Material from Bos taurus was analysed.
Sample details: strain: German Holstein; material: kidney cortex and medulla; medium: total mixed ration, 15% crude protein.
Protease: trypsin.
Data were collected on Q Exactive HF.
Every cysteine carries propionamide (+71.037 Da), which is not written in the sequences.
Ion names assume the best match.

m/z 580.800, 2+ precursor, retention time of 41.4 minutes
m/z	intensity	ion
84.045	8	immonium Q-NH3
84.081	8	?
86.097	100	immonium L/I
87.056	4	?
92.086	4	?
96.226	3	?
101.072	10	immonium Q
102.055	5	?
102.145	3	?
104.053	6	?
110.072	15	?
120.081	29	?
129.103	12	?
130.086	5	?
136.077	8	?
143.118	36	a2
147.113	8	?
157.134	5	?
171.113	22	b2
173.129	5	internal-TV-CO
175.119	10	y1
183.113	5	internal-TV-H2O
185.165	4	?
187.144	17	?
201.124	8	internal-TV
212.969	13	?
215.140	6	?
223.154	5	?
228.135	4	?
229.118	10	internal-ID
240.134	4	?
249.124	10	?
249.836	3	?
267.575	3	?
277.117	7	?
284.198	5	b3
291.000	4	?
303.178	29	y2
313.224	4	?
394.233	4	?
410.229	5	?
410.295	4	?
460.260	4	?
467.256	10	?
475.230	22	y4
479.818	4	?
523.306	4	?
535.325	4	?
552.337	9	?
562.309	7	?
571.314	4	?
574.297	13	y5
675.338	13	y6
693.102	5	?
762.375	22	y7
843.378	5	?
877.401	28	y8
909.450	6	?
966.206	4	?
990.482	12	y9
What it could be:
* GIIDSTVGDQR (confidence 99%)
Modifications: none
Share of listed intensity explained: 56%
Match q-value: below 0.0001
Residues whose order the peaks leave open: G1-I2, G8-D9